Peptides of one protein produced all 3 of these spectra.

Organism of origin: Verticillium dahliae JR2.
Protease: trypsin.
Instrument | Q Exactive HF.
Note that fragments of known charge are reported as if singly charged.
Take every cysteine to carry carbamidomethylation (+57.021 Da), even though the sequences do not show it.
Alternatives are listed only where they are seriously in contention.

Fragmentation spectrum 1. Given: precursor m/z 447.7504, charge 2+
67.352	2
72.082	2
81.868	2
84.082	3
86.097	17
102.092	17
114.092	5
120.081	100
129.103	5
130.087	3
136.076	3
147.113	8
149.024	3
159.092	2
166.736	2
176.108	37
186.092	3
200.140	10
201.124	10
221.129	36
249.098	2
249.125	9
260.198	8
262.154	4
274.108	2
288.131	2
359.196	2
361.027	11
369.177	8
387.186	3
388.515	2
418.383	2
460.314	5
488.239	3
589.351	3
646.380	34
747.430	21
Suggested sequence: FTGESLIK, secure
Annotated peaks: [(147.113, "y1"), (260.198, "y2"), (460.314, "y4"), (646.380, "y6"), (747.430, "y7"), (249.125, "b2"), (129.103, "y1-18"), (130.087, "y1-17"), (221.129, "a2"), (201.124, "internal-SL"), (387.186, "internal-GESL"), (84.082, "imm K-17"), (86.097, "imm L/I"), (120.081, "imm F")]

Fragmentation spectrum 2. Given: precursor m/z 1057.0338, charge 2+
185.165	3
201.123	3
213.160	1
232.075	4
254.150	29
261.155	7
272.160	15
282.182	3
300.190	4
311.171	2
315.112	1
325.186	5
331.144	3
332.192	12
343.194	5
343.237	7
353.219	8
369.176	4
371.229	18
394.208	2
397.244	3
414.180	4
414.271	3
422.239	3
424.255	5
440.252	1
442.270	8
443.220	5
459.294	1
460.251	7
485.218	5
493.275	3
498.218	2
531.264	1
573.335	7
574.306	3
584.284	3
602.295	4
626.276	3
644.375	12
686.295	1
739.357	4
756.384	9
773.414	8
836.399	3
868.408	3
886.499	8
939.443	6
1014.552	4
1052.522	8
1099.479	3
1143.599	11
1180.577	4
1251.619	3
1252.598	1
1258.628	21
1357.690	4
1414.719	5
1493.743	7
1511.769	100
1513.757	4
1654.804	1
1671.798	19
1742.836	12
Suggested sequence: ASLVACPGVDEQLEALQAGGK, secure
Annotated peaks: [(261.155, "y3"), (332.192, "y4"), (460.251, "y5"), (573.335, "y6"), (644.375, "y7"), (773.414, "y8"), (886.499, "y9"), (1014.552, "y10"), (1143.599, "y11"), (1258.628, "y12"), (1357.690, "y13"), (1414.719, "y14"), (1511.769, "y15"), (1671.798, "y16"), (836.399, "y16^2+"), (1742.836, "y17"), (272.160, "b3"), (371.229, "b4"), (442.270, "b5"), (602.295, "b6"), (443.220, "y5-17"), (254.150, "b3-18"), (353.219, "b4-18"), (424.255, "b5-18"), (584.284, "b6-18"), (414.271, "a5"), (185.165, "internal-LV-28"), (201.123, "internal-SL"), (213.160, "internal-LV"), (232.075, "internal-AC"), (282.182, "internal-SLV-18"), (300.190, "internal-SLV"), (315.112, "internal-CPG"), (331.144, "internal-VAC"), (369.176, "internal-PGVD"), (414.180, "internal-CPGV"), (498.218, "internal-PGVDE"), (626.276, "internal-PGVDEQ")]

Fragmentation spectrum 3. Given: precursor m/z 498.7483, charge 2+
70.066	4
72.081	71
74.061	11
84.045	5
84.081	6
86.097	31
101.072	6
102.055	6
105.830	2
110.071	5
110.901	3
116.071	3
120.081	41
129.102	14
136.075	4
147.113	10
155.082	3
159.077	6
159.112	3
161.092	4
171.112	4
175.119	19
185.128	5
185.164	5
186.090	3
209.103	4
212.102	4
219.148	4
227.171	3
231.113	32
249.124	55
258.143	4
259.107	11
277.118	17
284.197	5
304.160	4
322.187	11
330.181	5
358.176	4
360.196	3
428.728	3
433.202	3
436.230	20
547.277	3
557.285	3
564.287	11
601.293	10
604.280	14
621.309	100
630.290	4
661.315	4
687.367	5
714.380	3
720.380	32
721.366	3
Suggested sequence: EFVGQNFR, secure
Annotated peaks: [(175.119, "y1"), (322.187, "y2"), (436.230, "y3"), (564.287, "y4"), (621.309, "y5"), (720.380, "y6"), (277.118, "b2"), (433.202, "b4"), (604.280, "y5-17"), (259.107, "b2-18"), (358.176, "b3-18"), (102.055, "a1"), (249.124, "a2"), (72.081, "imm V"), (84.045, "imm E-18"), (101.072, "imm Q"), (120.081, "imm F")]

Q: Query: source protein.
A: HAD-superfamily hydrolase (BJF96_g6066, A0A2J8D7C1).

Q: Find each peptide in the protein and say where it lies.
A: FTGESLIK (43-50), EFVGQNFR (51-58), ASLVACPGVDEQLEALQAGGK (94-114).

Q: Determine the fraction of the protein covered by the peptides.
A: 37 of 240 amino acid residues (15%).